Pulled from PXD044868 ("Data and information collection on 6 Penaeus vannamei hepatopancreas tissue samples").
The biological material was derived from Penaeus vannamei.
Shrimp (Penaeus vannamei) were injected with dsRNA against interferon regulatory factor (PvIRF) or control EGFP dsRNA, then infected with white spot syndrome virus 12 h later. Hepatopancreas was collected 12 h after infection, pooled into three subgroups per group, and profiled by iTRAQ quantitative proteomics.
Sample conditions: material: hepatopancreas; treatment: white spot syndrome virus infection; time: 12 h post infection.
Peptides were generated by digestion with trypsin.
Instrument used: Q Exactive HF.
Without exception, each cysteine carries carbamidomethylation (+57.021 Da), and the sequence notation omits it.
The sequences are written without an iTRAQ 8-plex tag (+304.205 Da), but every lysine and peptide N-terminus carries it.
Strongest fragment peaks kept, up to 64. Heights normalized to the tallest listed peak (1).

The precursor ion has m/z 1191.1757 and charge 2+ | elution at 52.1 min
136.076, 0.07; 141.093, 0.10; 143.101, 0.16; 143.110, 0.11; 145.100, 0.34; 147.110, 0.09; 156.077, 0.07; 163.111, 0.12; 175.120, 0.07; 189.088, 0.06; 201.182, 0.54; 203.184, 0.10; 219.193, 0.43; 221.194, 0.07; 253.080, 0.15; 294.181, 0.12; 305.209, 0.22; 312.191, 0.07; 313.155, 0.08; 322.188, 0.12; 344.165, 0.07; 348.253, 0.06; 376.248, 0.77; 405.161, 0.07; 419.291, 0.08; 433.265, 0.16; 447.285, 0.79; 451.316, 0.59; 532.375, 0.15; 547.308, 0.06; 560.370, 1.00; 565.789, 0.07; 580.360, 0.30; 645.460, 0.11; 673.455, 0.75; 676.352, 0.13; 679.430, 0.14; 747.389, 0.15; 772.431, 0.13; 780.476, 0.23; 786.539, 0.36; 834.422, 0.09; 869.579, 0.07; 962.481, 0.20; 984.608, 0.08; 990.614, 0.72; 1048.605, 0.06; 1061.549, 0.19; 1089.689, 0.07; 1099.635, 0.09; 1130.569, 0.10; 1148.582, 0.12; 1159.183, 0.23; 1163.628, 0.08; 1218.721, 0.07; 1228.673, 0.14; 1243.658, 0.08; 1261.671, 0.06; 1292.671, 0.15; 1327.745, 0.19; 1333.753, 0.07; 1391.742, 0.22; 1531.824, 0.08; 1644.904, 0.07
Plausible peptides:
  AALILM[+15.9949]DDEVPITVEK: near certain, 99%
PTMs: oxidation on M6
Formula: C92[13C]14H181N23[15N]2O33S
Calculated monoisotopic mass: 2380.3385 Da
Error: -0.7 ppm
Cleavages seen: 13 of 15
Source protein: Large ribosomal subunit protein P1 (C7M84_013209, A0A423SWS8)
Taxon: Penaeus vannamei
Residues whose order the peaks leave open: M6-D7, P11-I12
Peak assignments: 294.181 = internal-PIT-H2O, 312.191 = internal-PIT, 348.253 = a1+, 376.248 = b1+, 419.291 = a2+, 447.285 = b2+, 451.316 = y1+, 532.375 = a3+, 560.370 = b3+, 580.360 = y2+, 645.460 = a4+, 673.455 = b4+, 679.430 = y3+, 780.476 = y4+, 786.539 = b5+, 869.579 = b6-CH4SO+, 984.608 = b7-CH4SO+, 990.614 = y6+, 1048.605 = b7+, 1089.689 = y7+, 1099.635 = b8-CH4SO+, 1159.183 = prec-CH4SO++, 1163.628 = b8+, 1218.721 = y8+, 1228.673 = b9-CH4SO+, 1292.671 = b9+, 1327.745 = b10-CH4SO+, 1333.753 = y9+, 1391.742 = b10+, 1531.824 = y11-CH4SO+, 1644.904 = y12-CH4SO+